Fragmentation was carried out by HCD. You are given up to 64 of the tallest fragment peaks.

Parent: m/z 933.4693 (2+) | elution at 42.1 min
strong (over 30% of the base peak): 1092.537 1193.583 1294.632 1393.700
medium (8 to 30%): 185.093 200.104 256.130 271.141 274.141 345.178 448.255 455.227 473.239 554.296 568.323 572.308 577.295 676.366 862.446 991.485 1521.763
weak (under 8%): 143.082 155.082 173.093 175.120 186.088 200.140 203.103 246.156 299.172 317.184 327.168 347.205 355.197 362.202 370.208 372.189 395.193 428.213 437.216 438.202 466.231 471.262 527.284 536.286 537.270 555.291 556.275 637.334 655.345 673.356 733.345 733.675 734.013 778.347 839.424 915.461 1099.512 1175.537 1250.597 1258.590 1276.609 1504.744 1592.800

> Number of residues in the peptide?
The peptide has 17 residues.

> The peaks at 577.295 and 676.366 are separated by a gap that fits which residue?
The gap comes to 99.071. The residue that fits is valine (V), residue mass 99.068.

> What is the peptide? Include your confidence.
TTAAQVTTTEWVETTAR
Conf.: 0.99

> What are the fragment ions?
mz,ion
143.082,int AA
155.082,int TA-H2O
173.093,int TA
175.120,y1
185.093,b2-H2O
200.104,int AQ
203.103,b2
246.156,y2
256.130,b3-H2O
271.141,int AAQ
274.141,b3
299.172,int AQV
317.184,a4
327.168,b4-H2O
345.178,b4
347.205,y3
370.208,int AAQV
372.189,int TAAQ
448.255,y4
455.227,b5-H2O
473.239,b5
554.296,b6-H2O
572.308,b6
577.295,y5
655.345,b7-H2O
673.356,b7
676.366,y6
862.446,y7
991.485,y8
1092.537,y9
1193.583,y10
1276.609,y11-H2O
1294.632,y11
1393.700,y12
1504.744,y13-NH3
1521.763,y13
1592.800,y14

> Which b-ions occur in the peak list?
b2, b3, b4, b5, b6 and b7.

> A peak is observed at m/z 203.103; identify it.
m/z 203.103: b2, the first 2 residues (TT), charge 1+.